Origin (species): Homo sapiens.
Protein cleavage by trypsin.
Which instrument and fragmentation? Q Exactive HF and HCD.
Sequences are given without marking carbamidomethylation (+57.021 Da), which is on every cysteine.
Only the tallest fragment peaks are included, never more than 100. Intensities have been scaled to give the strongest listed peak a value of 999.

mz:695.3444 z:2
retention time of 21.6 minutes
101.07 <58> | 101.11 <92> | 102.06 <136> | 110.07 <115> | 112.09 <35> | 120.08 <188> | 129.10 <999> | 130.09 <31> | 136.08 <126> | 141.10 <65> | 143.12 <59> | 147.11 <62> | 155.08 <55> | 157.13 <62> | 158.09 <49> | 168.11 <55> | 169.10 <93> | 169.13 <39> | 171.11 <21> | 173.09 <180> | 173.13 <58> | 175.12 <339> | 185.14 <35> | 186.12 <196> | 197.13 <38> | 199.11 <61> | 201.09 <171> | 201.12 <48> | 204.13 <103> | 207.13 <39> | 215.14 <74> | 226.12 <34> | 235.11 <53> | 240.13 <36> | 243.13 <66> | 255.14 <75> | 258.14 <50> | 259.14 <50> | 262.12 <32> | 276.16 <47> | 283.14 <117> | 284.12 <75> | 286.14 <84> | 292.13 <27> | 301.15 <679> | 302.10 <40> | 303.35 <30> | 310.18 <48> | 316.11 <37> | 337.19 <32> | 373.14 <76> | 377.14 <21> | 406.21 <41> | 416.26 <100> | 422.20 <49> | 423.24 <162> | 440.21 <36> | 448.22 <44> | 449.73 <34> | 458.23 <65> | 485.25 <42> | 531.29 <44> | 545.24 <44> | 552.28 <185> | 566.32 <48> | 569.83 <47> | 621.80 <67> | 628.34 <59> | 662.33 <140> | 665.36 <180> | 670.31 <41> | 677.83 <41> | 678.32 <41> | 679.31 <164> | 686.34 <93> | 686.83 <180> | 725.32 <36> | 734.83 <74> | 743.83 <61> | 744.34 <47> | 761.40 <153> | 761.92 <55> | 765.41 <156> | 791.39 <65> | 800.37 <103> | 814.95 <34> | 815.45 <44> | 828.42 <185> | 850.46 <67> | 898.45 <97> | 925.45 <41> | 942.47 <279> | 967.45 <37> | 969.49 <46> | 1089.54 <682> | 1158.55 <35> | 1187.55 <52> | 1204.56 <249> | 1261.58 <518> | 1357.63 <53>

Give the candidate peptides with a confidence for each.
KGN[+0.9840]FNYIEFTR, near certain

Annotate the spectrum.
a1+ at 101.11; immonium E at 102.06; immonium R-NH3 at 112.09; immonium F at 120.08; immonium Y at 136.08; y1-NH3+ at 158.09; b2-H2O+ at 168.11; b2-NH3+ at 169.10; y1+ at 175.12; b2+ at 186.12; internal IE-CO at 215.14; internal IE at 243.13; y2-NH3+ at 259.14; internal FN at 262.12; y2+ at 276.16; b3-H2O+ at 283.14; b3-NH3+ at 284.12; b3+ at 301.15; internal N[+0.9840]FN at 377.14; y3-NH3+ at 406.21; y3+ at 423.24; b4+ at 448.22; y4+ at 552.28; y5+ at 665.36; precursor-H2O++ at 686.34; precursor-NH3++ at 686.83; b6+ at 725.32; y6+ at 828.42; y7-NH3+ at 925.45; y7+ at 942.47; b8+ at 967.45; y8+ at 1089.54; y9+ at 1204.56; y10+ at 1261.58

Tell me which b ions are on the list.
b2, b3, b4, b6 and b8.